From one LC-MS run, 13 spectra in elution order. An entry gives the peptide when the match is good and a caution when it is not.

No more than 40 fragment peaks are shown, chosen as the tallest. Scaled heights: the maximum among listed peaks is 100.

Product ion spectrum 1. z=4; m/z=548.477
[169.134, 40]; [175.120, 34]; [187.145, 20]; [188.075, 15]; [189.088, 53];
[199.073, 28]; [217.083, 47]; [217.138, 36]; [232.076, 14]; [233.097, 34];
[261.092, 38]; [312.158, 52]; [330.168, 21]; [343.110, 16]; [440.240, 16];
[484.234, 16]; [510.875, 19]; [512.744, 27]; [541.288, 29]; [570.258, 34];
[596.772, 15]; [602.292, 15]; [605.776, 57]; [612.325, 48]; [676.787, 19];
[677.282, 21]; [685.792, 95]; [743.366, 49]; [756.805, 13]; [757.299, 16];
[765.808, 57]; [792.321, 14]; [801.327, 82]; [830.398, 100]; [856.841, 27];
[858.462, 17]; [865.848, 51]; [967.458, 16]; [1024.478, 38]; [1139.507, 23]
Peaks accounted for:
m/z 175.120: y1 +R
m/z 440.240: y3 +QH
m/z 541.288: y4 +T
m/z 612.325: y5 +A
m/z 743.366: y6 +M
m/z 830.398: y7 +S
m/z 967.458: y8 +H
m/z 484.234: y8(2+)
m/z 1024.478: y9 +G
m/z 512.744: y9(2+)
m/z 1139.507: y10 +D
m/z 570.258: y10(2+)
m/z 605.776: y11(2+) +A
m/z 685.792: y12(2+) +C(+57.02)
m/z 765.808: y13(2+) +C(+57.02)
m/z 510.875: y13(3+)
m/z 801.327: y14(2+) +A
m/z 865.848: y15(2+) +E
m/z 217.083: b2 +DT
m/z 330.168: b3 +L
m/z 596.772: y11-18(2+)
m/z 676.787: y12-18(2+)
m/z 677.282: y12-17(2+)
m/z 756.805: y13-18(2+)
m/z 757.299: y13-17(2+)
m/z 792.321: y14-18(2+)
m/z 856.841: y15-18(2+)
m/z 199.073: b2-18
m/z 312.158: b3-18
m/z 189.088: a2
m/z 232.076: internal-AC(+57.02)
m/z 233.097: internal-ME-28
m/z 261.092: internal-ME
Best hit: DTLMEAC(+57.02)C(+57.02)ADGHSMATQHR (high, 99%)

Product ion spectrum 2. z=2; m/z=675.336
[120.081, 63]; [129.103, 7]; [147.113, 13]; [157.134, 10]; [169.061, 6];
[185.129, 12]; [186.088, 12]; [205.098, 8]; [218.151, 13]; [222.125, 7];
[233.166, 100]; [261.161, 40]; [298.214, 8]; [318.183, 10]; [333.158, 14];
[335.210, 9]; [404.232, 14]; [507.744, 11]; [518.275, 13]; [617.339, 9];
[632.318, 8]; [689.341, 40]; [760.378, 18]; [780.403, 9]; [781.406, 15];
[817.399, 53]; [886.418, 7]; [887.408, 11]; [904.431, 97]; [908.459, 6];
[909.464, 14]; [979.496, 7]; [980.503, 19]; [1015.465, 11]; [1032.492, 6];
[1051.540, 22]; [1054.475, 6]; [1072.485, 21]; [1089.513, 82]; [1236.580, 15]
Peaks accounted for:
m/z 147.113: y1 +K
m/z 218.151: y2 +A
m/z 404.232: y3 +W
m/z 518.275: y4 +N
m/z 632.318: y5 +N
m/z 689.341: y6 +G
m/z 760.378: y7 +A
m/z 817.399: y8 +G
m/z 904.431: y9 +S
m/z 1032.492: y10 +Q
m/z 1089.513: y11 +G
m/z 1236.580: y12 +F
m/z 261.161: b2 +IF
m/z 318.183: b3 +G
m/z 129.103: y1-18
m/z 886.418: y9-18
m/z 887.408: y9-17
m/z 1015.465: y10-17
m/z 507.744: y10-18(2+)
m/z 1072.485: y11-17
m/z 233.166: a2
m/z 186.088: internal-GQ
m/z 205.098: internal-FG
m/z 333.158: internal-FGQ
m/z 120.081: Imm-F
Best hit: IFGQSGAGNNWAK (high, 99%)

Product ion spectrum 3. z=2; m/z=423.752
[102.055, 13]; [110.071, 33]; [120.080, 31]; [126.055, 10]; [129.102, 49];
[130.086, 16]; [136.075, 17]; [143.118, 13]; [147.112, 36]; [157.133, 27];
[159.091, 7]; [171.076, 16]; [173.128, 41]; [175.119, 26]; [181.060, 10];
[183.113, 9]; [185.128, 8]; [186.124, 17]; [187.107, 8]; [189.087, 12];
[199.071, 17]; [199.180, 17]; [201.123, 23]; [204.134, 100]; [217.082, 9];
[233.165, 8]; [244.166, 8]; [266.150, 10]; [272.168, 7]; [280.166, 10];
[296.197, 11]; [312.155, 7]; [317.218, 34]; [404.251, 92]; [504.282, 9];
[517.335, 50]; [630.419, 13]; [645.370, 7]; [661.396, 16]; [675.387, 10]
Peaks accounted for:
m/z 147.112: y1 +K
m/z 204.134: y2 +G
m/z 317.218: y3 +I
m/z 404.251: y4 +S
m/z 517.335: y5 +L
m/z 630.419: y6 +L
m/z 217.082: b2 +ES
m/z 129.102: y1-18
m/z 130.086: y1-17
m/z 186.124: y2-18
m/z 187.107: y2-17
m/z 199.071: b2-18
m/z 312.155: b3-18
m/z 102.055: a1
m/z 189.087: a2
m/z 173.128: internal-SL-28
m/z 183.113: internal-SL-18
m/z 201.123: internal-SL
Best hit: ESLLSIGK (medium, 80%); alternatively ESLVTLGK (very low, 20%)

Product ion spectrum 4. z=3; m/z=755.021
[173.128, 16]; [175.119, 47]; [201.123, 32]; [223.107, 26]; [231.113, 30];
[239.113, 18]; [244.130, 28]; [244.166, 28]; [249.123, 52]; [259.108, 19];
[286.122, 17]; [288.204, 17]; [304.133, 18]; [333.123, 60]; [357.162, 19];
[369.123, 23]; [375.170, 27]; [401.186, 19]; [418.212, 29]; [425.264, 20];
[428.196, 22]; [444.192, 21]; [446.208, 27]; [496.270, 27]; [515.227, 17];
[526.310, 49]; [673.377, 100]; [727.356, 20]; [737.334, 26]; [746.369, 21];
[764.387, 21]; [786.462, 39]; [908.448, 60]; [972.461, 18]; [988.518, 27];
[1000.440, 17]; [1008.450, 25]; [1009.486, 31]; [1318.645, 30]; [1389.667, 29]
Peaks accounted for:
m/z 175.119: y1 +R
m/z 288.204: y2 +L
m/z 425.264: y3 +H
m/z 526.310: y4 +T
m/z 673.377: y5 +F
m/z 786.462: y6 +I
m/z 988.518: y8 +SD
m/z 1318.645: y12
m/z 1389.667: y13 +A
m/z 259.108: b2-18
m/z 428.196: b7-18(2+)
m/z 249.123: a2
Best hit: EFDSRTHAGGSESDIFTHLR isolated at M+1 (fairly high, 90%)

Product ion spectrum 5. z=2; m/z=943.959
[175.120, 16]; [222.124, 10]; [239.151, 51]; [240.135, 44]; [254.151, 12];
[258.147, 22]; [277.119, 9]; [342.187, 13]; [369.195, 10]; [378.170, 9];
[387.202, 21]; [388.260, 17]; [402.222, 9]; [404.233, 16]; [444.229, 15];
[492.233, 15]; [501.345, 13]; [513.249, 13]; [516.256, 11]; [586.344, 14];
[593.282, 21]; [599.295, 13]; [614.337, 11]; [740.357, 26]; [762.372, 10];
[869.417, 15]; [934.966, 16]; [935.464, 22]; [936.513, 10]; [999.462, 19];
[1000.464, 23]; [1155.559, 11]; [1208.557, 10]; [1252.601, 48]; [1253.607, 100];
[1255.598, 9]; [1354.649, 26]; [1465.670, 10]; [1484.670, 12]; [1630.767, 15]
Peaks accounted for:
m/z 492.233: y4
m/z 593.282: y5 +T
m/z 740.357: y6 +F
m/z 999.462: y8 +MQ
m/z 1155.559: y10 +GV
m/z 1252.601: y11 +P
m/z 404.233: b3 +QKF
m/z 444.229: b8(2+)
m/z 258.147: y2-18
m/z 1465.670: y13-17
m/z 239.151: b2-18
m/z 240.135: b2-17
m/z 387.202: b3-17
m/z 516.256: b4-17
m/z 934.966: precursor-17(2+)
m/z 254.151: internal-PGV
m/z 277.119: internal-FE
m/z 378.170: internal-FET
m/z 935.464: precursor-17(2+) isotope
m/z 1000.464: y8 isotope
m/z 1253.607: y11 isotope
Best hit: QKFETPGVMQFTSEEK isolated at M+1 (fairly high, 90%)

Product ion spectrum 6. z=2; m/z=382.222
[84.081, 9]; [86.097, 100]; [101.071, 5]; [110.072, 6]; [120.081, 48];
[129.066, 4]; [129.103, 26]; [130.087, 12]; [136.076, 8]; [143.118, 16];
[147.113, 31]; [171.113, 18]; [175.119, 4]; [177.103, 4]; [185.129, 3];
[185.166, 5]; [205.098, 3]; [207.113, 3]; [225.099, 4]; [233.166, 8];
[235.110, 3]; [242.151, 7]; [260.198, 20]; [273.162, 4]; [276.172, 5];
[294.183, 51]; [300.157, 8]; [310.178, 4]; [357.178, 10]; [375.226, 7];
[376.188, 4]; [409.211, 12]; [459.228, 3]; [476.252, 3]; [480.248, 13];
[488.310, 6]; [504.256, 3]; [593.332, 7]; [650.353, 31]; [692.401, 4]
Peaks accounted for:
m/z 147.113: y1 +K
m/z 294.183: y2 +F
m/z 409.211: y3 +D
m/z 480.248: y4 +A
m/z 593.332: y5 +L
m/z 650.353: y6 +G
m/z 171.113: b2 +LG
m/z 129.103: y1-18
m/z 130.087: y1-17
m/z 276.172: y2-18
m/z 143.118: a2
m/z 185.129: internal-LA
m/z 242.151: internal-GLA
m/z 300.157: internal-LAD
m/z 357.178: internal-GLAD
m/z 84.081: Imm-K-17
m/z 86.097: Imm-L/I
m/z 120.081: Imm-F
Best hit: LGLADFK (high, 99%)

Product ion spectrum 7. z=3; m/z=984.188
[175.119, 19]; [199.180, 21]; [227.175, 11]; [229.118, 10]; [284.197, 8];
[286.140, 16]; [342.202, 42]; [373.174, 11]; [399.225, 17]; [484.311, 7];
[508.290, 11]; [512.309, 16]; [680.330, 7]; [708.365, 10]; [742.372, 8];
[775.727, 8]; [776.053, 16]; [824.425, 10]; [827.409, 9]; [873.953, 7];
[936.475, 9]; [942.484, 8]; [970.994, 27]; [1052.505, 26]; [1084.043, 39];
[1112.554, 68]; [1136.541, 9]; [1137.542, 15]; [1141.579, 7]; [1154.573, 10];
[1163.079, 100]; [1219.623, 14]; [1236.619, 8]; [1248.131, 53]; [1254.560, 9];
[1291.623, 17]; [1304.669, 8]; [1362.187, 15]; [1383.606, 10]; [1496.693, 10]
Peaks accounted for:
m/z 175.119: y1 +R
m/z 508.290: y4 +AVY
m/z 708.365: y6 +AE
m/z 936.475: y8 +VE
m/z 1291.623: y11 +PEE
m/z 824.425: y14(2+) +LSR
m/z 873.953: y15(2+) +V
m/z 942.484: y16(2+) +H
m/z 970.994: y17(2+) +G
m/z 1084.043: y19(2+) +PE
m/z 1112.554: y20(2+) +G
m/z 1163.079: y21(2+) +T
m/z 1219.623: y22(2+) +I
m/z 1248.131: y23(2+) +G
m/z 1304.669: y24(2+) +L
m/z 1362.187: y25(2+) +D
m/z 227.175: b2 +LL
m/z 342.202: b3 +D
m/z 512.309: b5 +LG
m/z 1154.573: y21-17(2+)
m/z 199.180: a2
m/z 484.311: a5
m/z 229.118: internal-LD
m/z 284.197: internal-LGI
m/z 286.140: internal-DLG
m/z 399.225: internal-LDLG
Best hit: LLDLGITGPEGHVLSRPEEVEAEAVYR isolated at M+1 (high, 99%)

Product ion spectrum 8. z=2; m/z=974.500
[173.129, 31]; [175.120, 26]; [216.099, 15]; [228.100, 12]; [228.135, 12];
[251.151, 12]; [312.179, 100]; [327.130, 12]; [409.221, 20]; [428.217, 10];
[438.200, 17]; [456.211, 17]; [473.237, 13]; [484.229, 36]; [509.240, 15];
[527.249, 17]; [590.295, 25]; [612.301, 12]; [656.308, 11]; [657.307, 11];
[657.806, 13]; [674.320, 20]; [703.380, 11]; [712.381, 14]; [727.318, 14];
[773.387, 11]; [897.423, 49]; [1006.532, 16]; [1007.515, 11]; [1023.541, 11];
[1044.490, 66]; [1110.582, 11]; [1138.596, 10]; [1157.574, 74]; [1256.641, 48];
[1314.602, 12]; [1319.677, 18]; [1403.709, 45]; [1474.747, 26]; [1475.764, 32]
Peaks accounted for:
m/z 590.295: y5
m/z 703.380: y6 +L
m/z 1006.532: y9 +GFV
m/z 1319.677: y12 +NQA
m/z 1475.764: y14 +GV
m/z 473.237: b5
m/z 228.100: b3-18
m/z 456.211: b5-17
m/z 612.301: b7-17
Best hit: GSTNLGVNQAGFVLHSAIY (fairly high, 90%)

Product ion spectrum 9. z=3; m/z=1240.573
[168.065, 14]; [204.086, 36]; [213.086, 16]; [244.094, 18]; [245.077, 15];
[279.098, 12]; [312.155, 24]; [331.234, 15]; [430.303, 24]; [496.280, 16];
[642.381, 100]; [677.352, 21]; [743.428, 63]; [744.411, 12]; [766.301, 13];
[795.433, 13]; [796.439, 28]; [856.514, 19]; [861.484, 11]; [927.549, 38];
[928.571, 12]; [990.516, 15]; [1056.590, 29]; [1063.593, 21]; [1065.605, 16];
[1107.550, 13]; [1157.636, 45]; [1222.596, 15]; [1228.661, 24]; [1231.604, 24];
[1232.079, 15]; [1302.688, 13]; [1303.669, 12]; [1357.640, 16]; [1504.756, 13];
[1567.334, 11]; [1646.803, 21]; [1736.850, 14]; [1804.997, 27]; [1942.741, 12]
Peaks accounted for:
m/z 331.234: y3 +LAK
m/z 430.303: y4 +V
m/z 642.381: y6 +PD
m/z 743.428: y7 +T
m/z 856.514: y8 +L
m/z 927.549: y9 +A
m/z 1056.590: y10 +E
m/z 1157.636: y11 +T
m/z 1228.661: y12 +A
m/z 1646.803: y16
m/z 213.086: internal-PD
m/z 245.077: internal-DE
m/z 312.155: internal-PDV
Best hit: IDEPSTPYHSMVGDDEDALSDSEATEALTPDVLAK isolated at M+1 (fairly high, 90%)

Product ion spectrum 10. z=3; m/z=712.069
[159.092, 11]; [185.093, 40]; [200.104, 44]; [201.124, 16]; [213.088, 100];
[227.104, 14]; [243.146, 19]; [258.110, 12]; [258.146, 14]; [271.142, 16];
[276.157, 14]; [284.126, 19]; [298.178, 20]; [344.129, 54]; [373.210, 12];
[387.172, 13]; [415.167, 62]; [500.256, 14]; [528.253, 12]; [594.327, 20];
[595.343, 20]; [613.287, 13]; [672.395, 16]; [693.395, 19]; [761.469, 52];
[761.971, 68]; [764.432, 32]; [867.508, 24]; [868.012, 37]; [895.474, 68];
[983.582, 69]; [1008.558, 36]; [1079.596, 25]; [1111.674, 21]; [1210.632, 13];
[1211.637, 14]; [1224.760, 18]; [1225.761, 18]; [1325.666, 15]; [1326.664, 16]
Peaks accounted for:
m/z 276.157: y2 +EK
m/z 983.582: y9
m/z 1111.674: y10 +K
m/z 1224.760: y11 +L
m/z 761.469: y14(2+) +PSI
m/z 867.508: y16(2+) +PD
m/z 200.104: b3 +AAG
m/z 271.142: b4 +A
m/z 258.146: y2-18
m/z 243.146: a4
m/z 258.110: internal-GAE
m/z 298.178: internal-PSI
m/z 595.343: internal-PELLAA
m/z 761.971: y14(2+) isotope
m/z 868.012: y16(2+) isotope
m/z 1225.761: y11 isotope
Best hit: AAGAEPDPSILKPELLAAIEK isolated at M+1 (fairly high, 90%)

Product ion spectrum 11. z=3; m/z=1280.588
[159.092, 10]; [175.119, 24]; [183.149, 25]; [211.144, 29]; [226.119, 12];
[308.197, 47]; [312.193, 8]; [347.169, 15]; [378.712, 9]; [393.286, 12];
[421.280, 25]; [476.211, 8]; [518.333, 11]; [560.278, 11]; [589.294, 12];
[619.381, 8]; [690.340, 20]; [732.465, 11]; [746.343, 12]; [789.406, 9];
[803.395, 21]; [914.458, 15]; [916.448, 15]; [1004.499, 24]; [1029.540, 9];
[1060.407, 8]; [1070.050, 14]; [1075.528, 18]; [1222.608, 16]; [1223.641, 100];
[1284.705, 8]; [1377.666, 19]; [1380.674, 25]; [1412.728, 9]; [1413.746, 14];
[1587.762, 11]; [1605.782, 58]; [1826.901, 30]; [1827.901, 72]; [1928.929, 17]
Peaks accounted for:
m/z 175.119: y1 +R
m/z 347.169: y3 +GD
m/z 476.211: y4 +E
m/z 589.294: y5 +L
m/z 690.340: y6 +T
m/z 789.406: y7 +V
m/z 1004.499: y9 +SQ
m/z 1075.528: y10 +A
m/z 1222.608: y11 +F
m/z 1380.674: y13 +GT
m/z 1605.782: y15 +PQ
m/z 803.395: y15(2+)
m/z 1060.407: b9
m/z 1587.762: y15-18
m/z 159.092: Imm-W
Best hit: QAIDDDC(+57.02)NQTGQMTAGLLDWPQGTFASQVTLEGDR isolated at M+1 (fairly high, 90%)

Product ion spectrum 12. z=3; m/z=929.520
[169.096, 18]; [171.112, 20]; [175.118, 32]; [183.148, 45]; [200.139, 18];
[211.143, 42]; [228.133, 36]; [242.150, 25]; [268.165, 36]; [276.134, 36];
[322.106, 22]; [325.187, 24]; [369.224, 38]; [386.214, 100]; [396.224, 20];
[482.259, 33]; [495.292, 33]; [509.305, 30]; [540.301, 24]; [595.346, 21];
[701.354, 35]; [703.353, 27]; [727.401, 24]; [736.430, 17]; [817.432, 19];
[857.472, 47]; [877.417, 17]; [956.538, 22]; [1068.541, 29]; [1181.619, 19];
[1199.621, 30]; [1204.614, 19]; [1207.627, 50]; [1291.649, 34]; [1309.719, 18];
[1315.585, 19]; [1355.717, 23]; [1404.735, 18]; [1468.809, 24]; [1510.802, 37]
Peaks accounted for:
m/z 482.259: y4
m/z 595.346: y5 +I
m/z 857.472: y7 +YV
m/z 956.538: y8 +V
m/z 1199.621: y10 +NE
m/z 1510.802: y13 +PTL
m/z 228.133: b2 +LN
m/z 325.187: b3 +P
m/z 396.224: b4 +A
m/z 495.292: b5 +V
m/z 736.430: b7 +LQ
m/z 1068.541: y9-17
m/z 1181.619: y10-18
m/z 200.139: a2
m/z 268.165: internal-PAV
m/z 509.305: internal-PAVLQ
m/z 540.301: internal-PILTD
Best hit: LNPAVLQPILTDPTLNEVYVISTFK isolated at M+1 (fairly high, 90%)

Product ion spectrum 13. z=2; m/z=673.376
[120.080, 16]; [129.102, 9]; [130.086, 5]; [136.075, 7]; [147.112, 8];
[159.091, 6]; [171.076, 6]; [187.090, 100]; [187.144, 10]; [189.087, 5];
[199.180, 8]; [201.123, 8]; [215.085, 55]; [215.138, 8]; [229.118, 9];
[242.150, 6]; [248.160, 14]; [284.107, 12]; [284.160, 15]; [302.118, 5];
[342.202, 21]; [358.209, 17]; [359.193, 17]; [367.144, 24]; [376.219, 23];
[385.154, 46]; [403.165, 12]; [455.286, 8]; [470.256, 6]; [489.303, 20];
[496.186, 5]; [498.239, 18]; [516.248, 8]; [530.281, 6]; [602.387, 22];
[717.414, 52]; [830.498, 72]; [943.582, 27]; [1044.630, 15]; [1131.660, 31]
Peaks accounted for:
m/z 147.112: y1 +K
m/z 717.414: y7
m/z 830.498: y8 +L
m/z 943.582: y9 +L
m/z 129.102: y1-18
m/z 130.086: y1-17
m/z 385.154: b3-17
m/z 498.239: b4-17
m/z 159.091: Imm-W
Best hit: WSQLLANSAARK isolated at M+1 (medium, 65%)

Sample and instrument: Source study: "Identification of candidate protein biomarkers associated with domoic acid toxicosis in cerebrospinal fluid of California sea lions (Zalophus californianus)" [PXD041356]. The analysed material came from Zalophus californianus. Proteomics of cerebrospinal fluid from stranded California sea lions to find candidate biomarkers of domoic acid toxicosis. Animals were grouped as acute toxicosis (n=8), chronic toxicosis (n=19) or no toxicosis (n=13), with 40 post-mortem CSF samples analysed label-free. Post-mortem CSF (100 µg protein) lysed in SDS/TEAB, reduced with DTT, alkylated with chloroacetamide, S-Trap trypsin digestion, C18 cleanup; nano-LC C18 65 min gradient on Orbitrap Fusion Lumos, positive mode, DDA with HCD. The sample: material: cerebrospinal fluid; setting: stranded animals in rehabilitation, collected post-mortem. Peptides were produced with trypsin as the protease. Instrument of acquisition: Orbitrap Fusion Lumos.